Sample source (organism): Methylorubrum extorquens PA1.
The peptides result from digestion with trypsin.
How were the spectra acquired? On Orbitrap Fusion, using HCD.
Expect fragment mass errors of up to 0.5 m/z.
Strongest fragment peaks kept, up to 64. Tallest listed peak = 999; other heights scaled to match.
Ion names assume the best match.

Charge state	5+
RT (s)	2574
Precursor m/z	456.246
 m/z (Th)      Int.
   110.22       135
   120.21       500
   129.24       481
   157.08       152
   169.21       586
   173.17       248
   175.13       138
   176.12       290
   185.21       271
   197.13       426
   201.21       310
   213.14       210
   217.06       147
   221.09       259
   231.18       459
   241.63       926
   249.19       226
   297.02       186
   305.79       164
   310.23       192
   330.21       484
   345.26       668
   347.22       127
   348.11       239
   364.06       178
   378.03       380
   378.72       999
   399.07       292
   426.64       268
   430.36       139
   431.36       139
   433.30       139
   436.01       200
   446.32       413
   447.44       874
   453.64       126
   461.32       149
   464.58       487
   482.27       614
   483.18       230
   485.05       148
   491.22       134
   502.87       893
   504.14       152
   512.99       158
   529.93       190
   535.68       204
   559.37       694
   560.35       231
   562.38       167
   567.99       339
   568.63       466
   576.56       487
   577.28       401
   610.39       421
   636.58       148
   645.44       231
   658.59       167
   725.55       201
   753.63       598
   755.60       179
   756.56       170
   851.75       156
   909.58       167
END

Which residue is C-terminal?
R (arginine).

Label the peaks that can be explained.
110.22 Imm-H; 120.21 Imm-F; 157.08 y1-H2O; 173.17 y3++; 175.13 y1; 221.09 a2; 241.63 y4++; 249.19 b2; 305.79 y5++; 330.21 b3-H2O; 345.26 y3; 348.11 b3; 433.30 a4; 461.32 b4; 464.58 y12+++; 482.27 y4; 483.18 y4 iso1; 502.87 y13+++; 577.28 y10++; 610.39 y5; 725.55 y6; 753.63 y13++; 851.75 y15++; 909.58 y8

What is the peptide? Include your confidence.
FTVIDPVDTHKDLADKHGLR (near certain)

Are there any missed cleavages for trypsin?
Total missed: 2 (after K11 and K16).

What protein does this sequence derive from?
Homospermidine synthase (BK022_15140, A0A1S1P7Z3), residues 46 to 65 (shared; other genes: 1).

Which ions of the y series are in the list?
y1, y3, y4, y5, y6, y8, y10, y12, y13 and y15.